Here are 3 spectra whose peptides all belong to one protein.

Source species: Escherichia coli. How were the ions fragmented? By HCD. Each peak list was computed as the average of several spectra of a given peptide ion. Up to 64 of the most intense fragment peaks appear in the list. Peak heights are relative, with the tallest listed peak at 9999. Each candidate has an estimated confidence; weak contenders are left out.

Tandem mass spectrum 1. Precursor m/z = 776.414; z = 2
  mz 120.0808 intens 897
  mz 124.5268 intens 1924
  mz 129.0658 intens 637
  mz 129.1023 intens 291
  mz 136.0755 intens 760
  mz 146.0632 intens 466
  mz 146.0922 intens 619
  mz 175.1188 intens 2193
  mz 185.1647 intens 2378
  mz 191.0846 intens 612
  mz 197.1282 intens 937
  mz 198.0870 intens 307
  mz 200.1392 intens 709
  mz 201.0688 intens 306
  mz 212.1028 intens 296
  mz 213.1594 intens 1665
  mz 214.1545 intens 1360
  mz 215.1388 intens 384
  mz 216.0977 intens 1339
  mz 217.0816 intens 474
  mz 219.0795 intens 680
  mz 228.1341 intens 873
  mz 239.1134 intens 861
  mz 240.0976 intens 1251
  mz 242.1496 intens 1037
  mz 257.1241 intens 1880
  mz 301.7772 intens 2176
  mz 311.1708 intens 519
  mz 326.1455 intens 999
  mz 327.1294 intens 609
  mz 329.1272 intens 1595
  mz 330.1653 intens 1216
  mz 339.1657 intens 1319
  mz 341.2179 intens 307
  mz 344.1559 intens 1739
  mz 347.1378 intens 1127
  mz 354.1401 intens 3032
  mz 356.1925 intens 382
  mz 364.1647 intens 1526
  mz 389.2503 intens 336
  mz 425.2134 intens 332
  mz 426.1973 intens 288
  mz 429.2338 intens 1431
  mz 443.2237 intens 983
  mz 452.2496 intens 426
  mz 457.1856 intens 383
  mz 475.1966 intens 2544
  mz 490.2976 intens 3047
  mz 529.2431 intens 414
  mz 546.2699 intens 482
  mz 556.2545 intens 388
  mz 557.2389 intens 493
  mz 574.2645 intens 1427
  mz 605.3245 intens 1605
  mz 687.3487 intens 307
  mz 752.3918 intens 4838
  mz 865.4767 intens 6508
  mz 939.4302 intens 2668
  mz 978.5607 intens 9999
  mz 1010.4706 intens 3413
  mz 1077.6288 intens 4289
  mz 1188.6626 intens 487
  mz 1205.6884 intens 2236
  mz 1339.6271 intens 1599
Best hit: MSQQVIIFDTTLR [99%]
Fragment matches: immonium F (120.0808), y1 (175.1188), internal VI-CO (185.1647), a2 (191.0846), internal TL-H2O (197.1282), internal SQ-H2O (198.0870), internal QV-CO (200.1392), b2-H2O (201.0688), internal VI (213.1594), internal TL (215.1388), internal SQ (216.0977), internal DT (217.0816), b2 (219.0795), internal QV (228.1341), internal QQ (257.1241), internal SQQ-H2O (326.1455), b3-H2O (329.1272), internal QVI (341.2179), internal SQQ (344.1559), b3 (347.1378), internal QQV (356.1925), y3 (389.2503), internal SQQV (443.2237), b4-H2O (457.1856), b4 (475.1966), y4 (490.2976), a5 (546.2699), b5-H2O (556.2545), b5-NH3 (557.2389), b5 (574.2645), y5 (605.3245), b6 (687.3487), y6 (752.3918), y7 (865.4767), y8 (978.5607), y9 (1077.6288), y10-NH3 (1188.6626), y10 (1205.6884)

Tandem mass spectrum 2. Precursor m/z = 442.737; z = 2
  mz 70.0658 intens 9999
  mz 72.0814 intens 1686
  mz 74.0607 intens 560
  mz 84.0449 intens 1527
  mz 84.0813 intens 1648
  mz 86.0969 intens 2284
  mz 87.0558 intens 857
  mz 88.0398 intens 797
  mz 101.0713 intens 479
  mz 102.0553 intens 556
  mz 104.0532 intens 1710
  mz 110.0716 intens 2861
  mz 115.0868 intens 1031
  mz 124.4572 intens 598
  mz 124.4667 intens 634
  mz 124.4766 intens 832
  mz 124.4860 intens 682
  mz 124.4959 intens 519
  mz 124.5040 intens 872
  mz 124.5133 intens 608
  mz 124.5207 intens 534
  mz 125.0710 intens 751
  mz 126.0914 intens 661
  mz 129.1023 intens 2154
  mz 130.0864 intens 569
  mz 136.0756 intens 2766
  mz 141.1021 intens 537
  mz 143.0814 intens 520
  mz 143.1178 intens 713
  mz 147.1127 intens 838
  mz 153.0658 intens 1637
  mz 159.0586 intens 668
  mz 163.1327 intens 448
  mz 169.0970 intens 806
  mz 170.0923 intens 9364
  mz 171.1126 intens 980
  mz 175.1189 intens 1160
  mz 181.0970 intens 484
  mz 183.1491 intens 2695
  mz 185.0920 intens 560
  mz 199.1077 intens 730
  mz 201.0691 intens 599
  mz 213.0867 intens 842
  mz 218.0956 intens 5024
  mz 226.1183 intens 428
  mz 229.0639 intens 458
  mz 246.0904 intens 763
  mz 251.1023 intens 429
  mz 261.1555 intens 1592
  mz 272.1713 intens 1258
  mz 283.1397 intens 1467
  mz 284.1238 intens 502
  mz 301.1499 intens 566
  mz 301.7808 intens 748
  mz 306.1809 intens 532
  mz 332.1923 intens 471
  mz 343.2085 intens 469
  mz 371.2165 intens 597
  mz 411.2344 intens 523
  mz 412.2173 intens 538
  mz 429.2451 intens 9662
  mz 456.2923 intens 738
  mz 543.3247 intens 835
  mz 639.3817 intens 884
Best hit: NMPIPANK [99%]
Fragment matches: immonium P (70.0658), immonium K-NH3 (84.0813), immonium L/I (86.0969), a1 (87.0558), immonium M (104.0532), y1-H2O (129.1023), y1-NH3 (130.0864), y1 (147.1127), a2 (218.0956), b2-NH3 (229.0639), b2 (246.0904), y2 (261.1555), internal PAN (283.1397), y3 (332.1923), y4-H2O (411.2344), y4-NH3 (412.2173), y4 (429.2451), y6 (639.3817)

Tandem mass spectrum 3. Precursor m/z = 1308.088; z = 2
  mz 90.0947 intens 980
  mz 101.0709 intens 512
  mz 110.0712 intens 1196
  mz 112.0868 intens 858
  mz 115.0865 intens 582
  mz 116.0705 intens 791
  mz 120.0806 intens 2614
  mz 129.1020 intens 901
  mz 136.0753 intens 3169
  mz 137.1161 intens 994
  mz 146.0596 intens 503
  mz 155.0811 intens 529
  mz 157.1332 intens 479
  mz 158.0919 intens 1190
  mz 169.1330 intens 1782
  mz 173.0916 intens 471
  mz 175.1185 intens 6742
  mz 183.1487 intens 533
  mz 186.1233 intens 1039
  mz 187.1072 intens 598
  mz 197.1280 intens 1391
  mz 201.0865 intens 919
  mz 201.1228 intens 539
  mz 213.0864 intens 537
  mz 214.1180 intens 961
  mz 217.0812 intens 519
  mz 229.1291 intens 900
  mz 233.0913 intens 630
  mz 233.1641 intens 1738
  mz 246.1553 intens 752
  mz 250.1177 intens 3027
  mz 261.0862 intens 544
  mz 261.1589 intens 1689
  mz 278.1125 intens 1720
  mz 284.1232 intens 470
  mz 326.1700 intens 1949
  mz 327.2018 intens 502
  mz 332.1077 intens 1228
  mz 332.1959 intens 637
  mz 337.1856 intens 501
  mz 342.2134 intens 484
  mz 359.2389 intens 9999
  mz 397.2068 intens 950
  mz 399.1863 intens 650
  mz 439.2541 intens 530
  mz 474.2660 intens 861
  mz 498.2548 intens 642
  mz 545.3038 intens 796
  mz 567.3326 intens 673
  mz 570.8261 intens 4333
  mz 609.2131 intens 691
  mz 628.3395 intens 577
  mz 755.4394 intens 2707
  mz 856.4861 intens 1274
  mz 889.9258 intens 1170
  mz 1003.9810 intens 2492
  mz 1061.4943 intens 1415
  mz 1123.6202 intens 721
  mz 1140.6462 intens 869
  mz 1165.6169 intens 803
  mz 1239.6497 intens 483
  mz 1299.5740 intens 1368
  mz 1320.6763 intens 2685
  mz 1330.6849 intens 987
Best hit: NYTDDVEFSC(cam)EDAGRTPIADLAR [99%]
Fragment matches: immonium R-NH3 (112.0868), immonium F (120.0806), immonium Y (136.0753), y1-NH3 (158.0919), y1 (175.1185), internal TD (217.0812), y2-NH3 (229.1291), y2 (246.1553), a2 (250.1177), b2-NH3 (261.0862), b2 (278.1125), internal TDD (332.1077), y3-NH3 (342.2134), y3 (359.2389), internal PIAD (397.2068), y4 (474.2660), y5 (545.3038), y11 2+ (570.8261), b5 (609.2131), y12 2+ (628.3395), y7 (755.4394), y8 (856.4861), y16 2+ (889.9258), y18 2+ (1003.9810), y19 2+ (1061.4943), y11-NH3 (1123.6202), y11 (1140.6462), prec-NH3 2+ (1299.5740)

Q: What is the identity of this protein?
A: 2-isopropylmalate synthase (leuA, P09151).

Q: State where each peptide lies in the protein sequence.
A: MSQQVIIFDTTLR (1-13), NYTDDVEFSCEDAGRTPIADLAR (131-153), NMPIPANK (278-285).

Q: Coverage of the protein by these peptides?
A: The peptides cover 44 of the 523 residues, i.e. 8%.